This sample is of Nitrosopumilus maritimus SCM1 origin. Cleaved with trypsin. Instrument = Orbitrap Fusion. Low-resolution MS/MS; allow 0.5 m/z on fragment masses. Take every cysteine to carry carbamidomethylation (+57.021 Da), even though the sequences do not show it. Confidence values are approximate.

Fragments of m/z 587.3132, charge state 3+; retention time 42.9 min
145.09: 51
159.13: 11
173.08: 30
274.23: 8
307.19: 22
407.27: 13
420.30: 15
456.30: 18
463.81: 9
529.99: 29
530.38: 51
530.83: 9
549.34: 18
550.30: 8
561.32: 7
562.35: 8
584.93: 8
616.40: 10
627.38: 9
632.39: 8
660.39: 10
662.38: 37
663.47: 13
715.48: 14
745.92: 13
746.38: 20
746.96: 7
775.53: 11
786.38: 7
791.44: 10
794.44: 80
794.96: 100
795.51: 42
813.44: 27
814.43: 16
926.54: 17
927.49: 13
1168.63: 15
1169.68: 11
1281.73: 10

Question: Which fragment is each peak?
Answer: 307.19 -> y2; 420.30 -> y3; 549.34 -> y4; 662.38 -> y5; 775.53 -> y6; 746.38 -> y11^2; 794.44 -> y12^2; 530.38 -> y12^3; 173.08 -> b2; 145.09 -> a2; 159.13 -> Imm-W; 550.30 -> y4 13C; 663.47 -> y5 13C

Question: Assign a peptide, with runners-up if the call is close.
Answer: TAPFRPEWILELCK
P(correct): 99%

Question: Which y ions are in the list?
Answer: y2, y3, y4, y5, y6, y11 and y12.

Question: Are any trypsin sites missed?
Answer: No, none.

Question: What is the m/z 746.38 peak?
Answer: m/z 746.38, ion y11^2, the last 11 residues (FRPEWILELCK), charge 2+.

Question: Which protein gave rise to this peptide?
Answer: Methylphosphonate synthase (mpnS, A9A1T2), residues 118 to 131.